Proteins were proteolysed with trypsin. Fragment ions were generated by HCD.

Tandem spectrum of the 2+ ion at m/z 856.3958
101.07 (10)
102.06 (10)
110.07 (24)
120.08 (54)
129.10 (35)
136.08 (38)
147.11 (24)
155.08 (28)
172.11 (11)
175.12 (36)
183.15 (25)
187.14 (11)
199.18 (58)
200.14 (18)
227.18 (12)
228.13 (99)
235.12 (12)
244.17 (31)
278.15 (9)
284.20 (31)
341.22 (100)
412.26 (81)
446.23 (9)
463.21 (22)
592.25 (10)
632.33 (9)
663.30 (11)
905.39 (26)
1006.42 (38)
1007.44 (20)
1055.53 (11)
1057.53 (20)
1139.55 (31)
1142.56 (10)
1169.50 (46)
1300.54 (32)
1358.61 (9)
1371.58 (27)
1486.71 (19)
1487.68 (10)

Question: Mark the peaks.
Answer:
101.07	imm Q
102.06	imm E
136.08	imm Y
175.12	y1
199.18	internal LL-CO
200.14	a2
227.18	internal LL
228.13	b2
341.22	b3
412.26	b4
463.21	y3
592.25	y4
905.39	y7
1169.50	y9
1300.54	y10
1371.58	y11

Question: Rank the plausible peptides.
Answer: [Carbamyl]-ALLAMYTNQAEQC[Carbamidomethyl]R - secure, 99%

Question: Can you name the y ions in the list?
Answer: y1, y3, y4, y7, y9, y10 and y11.

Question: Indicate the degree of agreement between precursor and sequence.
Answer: Expected m/z 856.3982; deviation -2.8 ppm.